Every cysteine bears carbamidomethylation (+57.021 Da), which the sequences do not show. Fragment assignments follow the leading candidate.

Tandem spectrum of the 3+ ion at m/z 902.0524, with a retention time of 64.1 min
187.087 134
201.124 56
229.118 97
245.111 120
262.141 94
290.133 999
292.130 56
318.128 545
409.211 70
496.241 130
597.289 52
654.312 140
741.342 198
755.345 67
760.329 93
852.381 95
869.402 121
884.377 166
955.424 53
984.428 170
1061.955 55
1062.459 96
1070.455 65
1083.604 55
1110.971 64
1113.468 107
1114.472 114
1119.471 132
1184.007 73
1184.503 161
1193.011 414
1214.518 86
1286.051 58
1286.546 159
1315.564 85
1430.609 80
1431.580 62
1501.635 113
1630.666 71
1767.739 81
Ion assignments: 984.428 (y7), 760.329 (y12 2+), 229.118 (b2 +VE), 1501.635 (y12-H2O), 201.124 (a2)
Suggested sequence: VEYPVMYSTDPEN[Deamidated]GHM[Oxidation]FNCIQR
Reliability: 0.40
Measured neutral mass: 2703.135 Da

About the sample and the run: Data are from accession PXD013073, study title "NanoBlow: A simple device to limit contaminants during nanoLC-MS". The sample originates from Mus musculus. Conditions of this sample: material: brain tryptic digest; dose: 100 ng peptide injected. The digesting enzyme was trypsin. Instrument: Q Exactive; fragmentation: HCD.